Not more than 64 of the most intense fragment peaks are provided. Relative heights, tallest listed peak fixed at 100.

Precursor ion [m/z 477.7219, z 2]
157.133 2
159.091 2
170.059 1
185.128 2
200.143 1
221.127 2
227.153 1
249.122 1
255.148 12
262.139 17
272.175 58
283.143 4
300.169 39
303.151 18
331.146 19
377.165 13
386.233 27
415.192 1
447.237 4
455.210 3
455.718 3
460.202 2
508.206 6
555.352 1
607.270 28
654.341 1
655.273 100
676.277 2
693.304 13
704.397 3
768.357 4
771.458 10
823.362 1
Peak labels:
262.139  y2
377.165  y3
508.206  y4
655.273  y5
768.357  y6
300.169  b2
447.237  b3
693.304  b5
272.175  a2
159.091  immonium W
Best match: WIFMDDK
How sure: 0.99
Mods: none
Chemical formula: C45H63N9O12S
Theoretical neutral mass: 953.4317 Da
Bonds covered: 5 of 6
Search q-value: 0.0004
Observed mass: 953.429 Da
Order taken from the database: D6-K7

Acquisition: Protein digestion was performed with trypsin. Precursors were fragmented using CID; instrument: LTQ Orbitrap Velos.